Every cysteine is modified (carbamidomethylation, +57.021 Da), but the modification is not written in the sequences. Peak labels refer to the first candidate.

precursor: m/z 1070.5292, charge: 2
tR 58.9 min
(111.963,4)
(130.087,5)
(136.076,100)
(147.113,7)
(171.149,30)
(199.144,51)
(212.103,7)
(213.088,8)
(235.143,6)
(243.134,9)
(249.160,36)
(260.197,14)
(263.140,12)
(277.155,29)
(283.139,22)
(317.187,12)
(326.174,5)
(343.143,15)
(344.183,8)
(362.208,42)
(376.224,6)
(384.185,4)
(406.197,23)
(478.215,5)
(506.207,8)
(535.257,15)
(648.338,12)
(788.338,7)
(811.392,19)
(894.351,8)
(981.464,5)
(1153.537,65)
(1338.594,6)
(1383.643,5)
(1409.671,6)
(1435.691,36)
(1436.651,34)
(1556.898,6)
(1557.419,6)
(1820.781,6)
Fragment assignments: 147.113 = y1; 260.197 = y2; 535.257 = y4; 648.338 = y5; 1153.537 = y9; 199.144 = b2; 362.208 = b3; 130.087 = y1-NH3; 171.149 = a2; 212.103 = internal NP; 235.143 = internal VY-CO; 243.134 = internal LE; 249.160 = internal YL-CO; 263.140 = internal VY; 277.155 = internal YL; 283.139 = internal PAN; 326.174 = internal LET-H2O; 343.143 = internal PNM; 344.183 = internal LET; 376.224 = internal VYL; 384.185 = internal TPAN; 406.197 = internal YLE; 506.207 = internal PNMY; 136.076 = imm. Y
Candidates, best first:
1) VVYLETPANPNMYLCDIK (99%)
Formula: C96H150N22O29S2; Theoretical neutral mass: 2139.0380 Da; Error: +2.7 ppm; Explained intensity: 75%; Cleavages seen: 7 of 17; From protein: L-methionine gamma-lyase (megL, S5ZP67); Protein positions: 157-174; Neutral mass: 2139.044 Da

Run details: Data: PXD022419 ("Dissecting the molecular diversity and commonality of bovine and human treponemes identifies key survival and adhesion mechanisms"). The sample: organism: Treponema pedis; material: cell pellet. Proteins were digested with trypsin. The mass spectrometer was Q Exactive.